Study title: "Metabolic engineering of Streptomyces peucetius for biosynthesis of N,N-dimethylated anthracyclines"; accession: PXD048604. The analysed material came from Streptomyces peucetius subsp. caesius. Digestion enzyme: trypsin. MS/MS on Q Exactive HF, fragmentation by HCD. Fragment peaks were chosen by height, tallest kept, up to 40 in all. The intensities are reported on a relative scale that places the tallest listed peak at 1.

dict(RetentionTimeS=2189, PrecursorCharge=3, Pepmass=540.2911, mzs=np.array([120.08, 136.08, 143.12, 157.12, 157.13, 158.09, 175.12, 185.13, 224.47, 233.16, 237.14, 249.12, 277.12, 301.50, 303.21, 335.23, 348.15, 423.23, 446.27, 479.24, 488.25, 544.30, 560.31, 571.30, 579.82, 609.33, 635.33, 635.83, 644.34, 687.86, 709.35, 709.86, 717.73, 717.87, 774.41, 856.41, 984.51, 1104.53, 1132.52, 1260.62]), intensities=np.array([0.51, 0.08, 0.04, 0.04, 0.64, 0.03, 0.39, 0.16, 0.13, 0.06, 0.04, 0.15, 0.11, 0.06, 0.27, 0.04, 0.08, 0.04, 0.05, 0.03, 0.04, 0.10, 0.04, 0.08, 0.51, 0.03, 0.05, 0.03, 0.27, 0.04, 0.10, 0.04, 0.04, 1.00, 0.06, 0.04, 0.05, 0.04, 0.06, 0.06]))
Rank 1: ALFEAIEREQEKR
ID confidence: 0.99
Precursor mass error: +2.5 ppm
Intensity explained: 82%
Bonds covered: 8 of 12
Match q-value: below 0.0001
Protein's organism: Streptomyces peucetius
Precursor neutral mass: 1617.851 Da
Peak annotations: y11++ (717.87) | a2 (157.13) | immonium F (120.08) | y9++ (579.82) | y1 (175.12) | y10++ (644.34) | y2 (303.21) | b2 (185.13) | internal FE-CO (249.12) | internal FE (277.12) | y11-NH3++ (709.35) | y8++ (544.30) | y9-NH3++ (571.30) | internal FEA (348.15) | y10-H2O++ (635.33) | y6++ (423.23) | y4 (560.31) | y10-NH3++ (635.83) | y7-NH3++ (479.24) | y1-NH3 (158.09)